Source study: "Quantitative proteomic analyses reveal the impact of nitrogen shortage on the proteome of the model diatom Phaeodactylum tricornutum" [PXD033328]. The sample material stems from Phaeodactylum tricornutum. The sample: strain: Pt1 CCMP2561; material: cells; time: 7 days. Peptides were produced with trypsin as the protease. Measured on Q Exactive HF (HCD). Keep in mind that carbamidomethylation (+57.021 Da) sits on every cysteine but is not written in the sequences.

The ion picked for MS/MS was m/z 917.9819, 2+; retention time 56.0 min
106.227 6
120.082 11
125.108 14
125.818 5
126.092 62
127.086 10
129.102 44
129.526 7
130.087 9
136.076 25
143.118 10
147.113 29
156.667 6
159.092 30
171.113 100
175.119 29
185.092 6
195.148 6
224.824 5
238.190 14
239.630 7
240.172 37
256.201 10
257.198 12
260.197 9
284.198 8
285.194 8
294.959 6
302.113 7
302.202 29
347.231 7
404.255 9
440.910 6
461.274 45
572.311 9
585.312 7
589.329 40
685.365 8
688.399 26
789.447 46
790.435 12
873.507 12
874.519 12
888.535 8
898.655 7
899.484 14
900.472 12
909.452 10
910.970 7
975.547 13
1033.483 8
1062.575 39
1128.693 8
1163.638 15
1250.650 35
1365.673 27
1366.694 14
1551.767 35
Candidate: (ac)-KIWDSTSSVTVQGGSLK 90%
Calculated monoisotopic mass: 1833.9472 Da
Mass error: +1.1 ppm
Explained intensity: 59%
Cleavages seen: 15 of 16
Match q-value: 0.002
Protein: Uncharacterized protein (PTTT1_LOCUS37588, A0A8J9X4X0)
Interpreted peaks: 171.113 is b1, 789.447 is y8, 461.274 is y5, 129.102 is y1-H2O, 589.329 is y6, 1062.575 is y11, 1250.650 is y13, 1551.767 is y15, 159.092 is imm. W, 147.113 is y1, 1365.673 is y14, 688.399 is y7, 1163.638 is y12, 975.547 is y10, 143.118 is a1, 256.201 is a2, 909.452 is precursor-NH3++, 572.311 is y6-NH3, 260.197 is y2, 130.087 is y1-NH3, 404.255 is y4, 284.198 is b2, 585.312 is b4, 302.113 is int. WD, 347.231 is y3